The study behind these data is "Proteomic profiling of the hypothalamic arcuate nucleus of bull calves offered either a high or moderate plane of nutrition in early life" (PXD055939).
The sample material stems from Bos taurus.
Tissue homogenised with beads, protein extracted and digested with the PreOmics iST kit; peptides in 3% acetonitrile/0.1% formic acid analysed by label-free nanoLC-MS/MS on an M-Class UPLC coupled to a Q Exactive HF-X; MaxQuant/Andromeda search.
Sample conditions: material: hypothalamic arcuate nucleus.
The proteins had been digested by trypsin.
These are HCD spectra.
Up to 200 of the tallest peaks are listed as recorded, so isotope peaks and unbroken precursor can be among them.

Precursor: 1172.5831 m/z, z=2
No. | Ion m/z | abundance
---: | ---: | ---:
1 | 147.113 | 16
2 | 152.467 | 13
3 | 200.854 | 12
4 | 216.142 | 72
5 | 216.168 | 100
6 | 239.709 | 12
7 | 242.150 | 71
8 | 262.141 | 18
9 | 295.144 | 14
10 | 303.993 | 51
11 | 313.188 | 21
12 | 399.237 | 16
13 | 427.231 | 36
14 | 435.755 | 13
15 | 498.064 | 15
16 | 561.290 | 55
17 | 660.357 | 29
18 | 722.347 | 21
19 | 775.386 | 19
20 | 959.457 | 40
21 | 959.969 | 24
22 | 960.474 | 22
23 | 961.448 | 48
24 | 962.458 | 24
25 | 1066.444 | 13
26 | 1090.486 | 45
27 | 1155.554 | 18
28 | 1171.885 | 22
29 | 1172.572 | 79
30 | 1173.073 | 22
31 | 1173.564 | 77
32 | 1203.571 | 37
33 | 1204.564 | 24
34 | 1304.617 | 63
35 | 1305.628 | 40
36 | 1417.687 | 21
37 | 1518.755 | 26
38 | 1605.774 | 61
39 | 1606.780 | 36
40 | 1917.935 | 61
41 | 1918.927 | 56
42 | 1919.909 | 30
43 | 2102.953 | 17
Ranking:
1) IQANPSQSTLTLEGEDVGELDK (confidence 0.99)
Modifications: none; Calculated monoisotopic mass: 2343.1442 Da; Precursor error: +3.2 ppm; Intensity explained: 57%; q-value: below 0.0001; Species: Bos taurus; Precursor neutral mass: 2343.152 Da; Order taken from the database: I1-Q2, P5-Q7, G14-E15, G18-L20
Fragment annotation: y1 147.113; b2 242.150; y2 262.141; b3 313.188; a4 399.237; b4 427.231; y5 561.290; y6 660.357; b7-NH3 722.347; y7 775.386; y18^2 959.457; y9 961.448; y9 13C 962.458; y10 1090.486; y11 1203.571; y12 1304.617; y12 13C 1305.628; y13 1417.687; y14 1518.755; y15 1605.774; y15 13C 1606.780; y18 1917.935; y18 13C 1918.927